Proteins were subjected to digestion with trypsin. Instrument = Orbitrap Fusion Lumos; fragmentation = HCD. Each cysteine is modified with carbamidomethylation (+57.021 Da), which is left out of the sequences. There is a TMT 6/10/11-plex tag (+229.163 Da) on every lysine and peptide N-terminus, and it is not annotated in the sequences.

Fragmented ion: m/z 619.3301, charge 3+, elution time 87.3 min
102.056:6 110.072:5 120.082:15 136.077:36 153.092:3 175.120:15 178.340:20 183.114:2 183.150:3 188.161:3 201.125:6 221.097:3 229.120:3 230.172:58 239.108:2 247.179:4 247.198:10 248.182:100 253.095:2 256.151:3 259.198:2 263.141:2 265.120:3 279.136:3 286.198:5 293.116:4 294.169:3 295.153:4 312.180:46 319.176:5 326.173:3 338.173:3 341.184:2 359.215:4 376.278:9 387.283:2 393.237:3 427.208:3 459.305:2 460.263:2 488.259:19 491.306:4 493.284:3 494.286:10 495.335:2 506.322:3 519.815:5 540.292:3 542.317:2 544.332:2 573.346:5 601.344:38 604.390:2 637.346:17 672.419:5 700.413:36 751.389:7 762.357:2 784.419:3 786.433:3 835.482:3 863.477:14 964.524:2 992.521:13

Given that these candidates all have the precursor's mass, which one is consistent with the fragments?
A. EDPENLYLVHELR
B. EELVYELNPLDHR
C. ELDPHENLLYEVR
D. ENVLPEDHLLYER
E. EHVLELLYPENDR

(B)

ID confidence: 99%
Assignments: tag ion (230.172) | y2 (312.180) | b3 (601.344) | b4 (700.413) | imm Y (136.077) | b2 (488.259) | y5 (637.346) | y1 (175.120) | b5 (863.477) | b6 (992.521) | y6 (751.389) | int(LD-CO) (201.125) | imm E (102.056) | imm H (110.072) | a4 (672.419) | a3 (573.346) | y5++ (319.176) | int(YE) (293.116) | b1 (359.215) | y2-NH3 (295.153) | y2-H2O (294.169) | int(PLD) (326.173) | y3 (427.208) | int(YE-CO) (265.120) | a5 (835.482) | int(LD) (229.120) | y4 (540.292) | int(DH) (253.095) | a6 (964.524) | int(VY) (263.141) | a2 (460.263)